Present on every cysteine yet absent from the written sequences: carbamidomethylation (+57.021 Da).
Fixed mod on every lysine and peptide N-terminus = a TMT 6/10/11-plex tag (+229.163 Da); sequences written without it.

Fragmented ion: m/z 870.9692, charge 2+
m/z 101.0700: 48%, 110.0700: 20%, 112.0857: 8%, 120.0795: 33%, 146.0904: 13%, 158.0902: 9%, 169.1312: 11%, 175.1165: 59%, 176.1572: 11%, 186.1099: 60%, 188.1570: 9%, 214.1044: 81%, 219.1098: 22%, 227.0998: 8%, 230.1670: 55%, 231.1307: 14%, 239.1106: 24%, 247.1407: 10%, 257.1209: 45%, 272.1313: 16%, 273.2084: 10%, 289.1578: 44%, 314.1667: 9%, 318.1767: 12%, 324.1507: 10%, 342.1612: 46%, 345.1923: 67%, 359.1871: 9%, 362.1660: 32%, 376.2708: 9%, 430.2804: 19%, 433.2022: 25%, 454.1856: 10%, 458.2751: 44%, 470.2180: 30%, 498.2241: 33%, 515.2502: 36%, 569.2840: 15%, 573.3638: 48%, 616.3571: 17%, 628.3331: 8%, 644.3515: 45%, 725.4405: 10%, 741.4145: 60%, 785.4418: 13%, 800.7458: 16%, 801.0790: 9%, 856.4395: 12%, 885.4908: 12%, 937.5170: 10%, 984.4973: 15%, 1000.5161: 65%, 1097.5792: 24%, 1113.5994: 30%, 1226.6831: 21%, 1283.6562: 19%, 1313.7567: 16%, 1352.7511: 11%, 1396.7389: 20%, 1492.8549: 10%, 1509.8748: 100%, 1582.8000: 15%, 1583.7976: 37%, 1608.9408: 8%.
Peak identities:
mz,ion
175.1165,y1
289.1578,y2
515.2502,y4
628.3331,y5
741.4145,y6
856.4395,y7
984.4973,y8
1097.5792,y9
1283.6562,y10
1396.7389,y11
345.1923,b1
458.2751,b2
644.3515,b3
885.4908,b5
1000.5161,b6
1113.5994,b7
1226.6831,b8
158.0902,y1-NH3
272.1313,y2-NH3
498.2241,y4-NH3
430.2804,a2
616.3571,a3
227.0998,internal PE
101.0700,immonium Q
112.0857,immonium R-NH3
230.1670,cleaved tag
Match: DLWLQDLLPENR
Confidence in the match: highly likely
Chemical formula: C76[13C]4H126N19[15N]O23; Error: -9.8 ppm; Share of listed intensity explained: 48%; Backbone bonds with an ion: 10 of 11; Organism: Nematostella vectensis

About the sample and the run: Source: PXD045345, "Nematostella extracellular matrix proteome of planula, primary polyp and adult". Derived from Nematostella vectensis. The sample: material: decellularized mesoglea (extracellular matrix). Digestion of the proteins employed trypsin. Acquired on Q Exactive.